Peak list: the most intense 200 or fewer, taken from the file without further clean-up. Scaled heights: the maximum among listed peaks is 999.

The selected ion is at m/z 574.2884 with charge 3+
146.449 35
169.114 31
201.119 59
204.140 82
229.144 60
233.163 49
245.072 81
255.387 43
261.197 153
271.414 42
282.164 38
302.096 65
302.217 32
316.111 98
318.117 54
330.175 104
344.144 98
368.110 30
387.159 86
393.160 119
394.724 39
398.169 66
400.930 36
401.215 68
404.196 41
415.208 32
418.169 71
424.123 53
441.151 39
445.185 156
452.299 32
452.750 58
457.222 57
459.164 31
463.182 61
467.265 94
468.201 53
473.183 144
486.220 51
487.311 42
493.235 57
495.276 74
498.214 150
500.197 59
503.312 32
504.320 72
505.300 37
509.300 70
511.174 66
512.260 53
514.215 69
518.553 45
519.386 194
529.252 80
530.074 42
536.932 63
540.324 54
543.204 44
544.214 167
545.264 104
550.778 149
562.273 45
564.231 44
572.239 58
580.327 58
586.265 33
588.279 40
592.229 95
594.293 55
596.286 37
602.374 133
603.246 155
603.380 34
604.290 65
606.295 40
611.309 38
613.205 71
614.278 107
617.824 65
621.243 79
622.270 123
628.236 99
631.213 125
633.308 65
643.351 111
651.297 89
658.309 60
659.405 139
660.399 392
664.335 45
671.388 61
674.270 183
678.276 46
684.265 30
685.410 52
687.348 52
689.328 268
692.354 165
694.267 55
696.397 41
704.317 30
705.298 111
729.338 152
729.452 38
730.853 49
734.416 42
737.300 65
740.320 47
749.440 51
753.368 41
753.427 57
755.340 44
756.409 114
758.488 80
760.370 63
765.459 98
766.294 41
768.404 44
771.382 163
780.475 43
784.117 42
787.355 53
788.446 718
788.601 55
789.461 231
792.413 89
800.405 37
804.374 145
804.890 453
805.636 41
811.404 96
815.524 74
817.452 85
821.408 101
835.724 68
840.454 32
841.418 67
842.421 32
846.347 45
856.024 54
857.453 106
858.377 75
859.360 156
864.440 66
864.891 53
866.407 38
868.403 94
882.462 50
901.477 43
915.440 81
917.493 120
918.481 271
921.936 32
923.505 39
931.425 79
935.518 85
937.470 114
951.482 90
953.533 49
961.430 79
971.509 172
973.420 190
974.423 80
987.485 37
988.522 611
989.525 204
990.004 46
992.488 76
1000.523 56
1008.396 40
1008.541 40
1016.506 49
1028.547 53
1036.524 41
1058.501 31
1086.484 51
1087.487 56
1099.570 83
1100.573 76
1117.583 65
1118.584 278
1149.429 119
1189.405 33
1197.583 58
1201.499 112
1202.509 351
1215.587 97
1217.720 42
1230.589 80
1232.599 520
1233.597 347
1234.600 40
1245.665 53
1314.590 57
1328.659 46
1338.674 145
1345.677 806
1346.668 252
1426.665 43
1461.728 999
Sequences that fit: {"IFDIDEAEEGVKDLK": 0.99}
Chemical formula: C76H121N17O28
Explained intensity: 26%
Bond coverage: 10 of 14
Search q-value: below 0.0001
Taxon: Homo sapiens
Observed mass: 1719.843 Da
Peak annotations: y12 = 1345.677, y7 = 788.446, y9 = 988.522, y11 = 1232.599, y11 isotope = 1233.597, y9 isotope = 989.525, y9-NH3 = 971.509, y10-NH3 2+ = 550.778, b7 = 804.374, int DIDE = 473.183, y6 = 659.405, y5 = 602.374, y8 = 917.493, int DID = 344.144, int DEA = 316.111, y11-NH3 = 1215.587, y10-H2O = 1099.570, y10-H2O isotope = 1100.573, y10 = 1117.583, b5 = 604.290, a2 = 233.163, y13 2+ = 730.853, y12-NH3 = 1328.659, y12-H2O 2+ = 664.335, y11 2nd isotope = 1234.600, y7 2+ = 394.724, y5 isotope = 603.380, y4 = 503.312

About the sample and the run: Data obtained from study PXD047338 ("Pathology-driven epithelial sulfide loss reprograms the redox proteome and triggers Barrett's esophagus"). Organism of origin: Homo sapiens. Biopsies lysed in HEN buffer with NBF-Cl; persulfidated proteins enriched (dimedone-based switch) or total proteome after methanol/chloroform precipitation; trypsin digestion, HLB desalting; nanoLC C18 gradient, timsTOF Pro 2 PASEF DDA; PEAKS Online. Digestion protease: trypsin. Recorded on timsTOF Pro 2.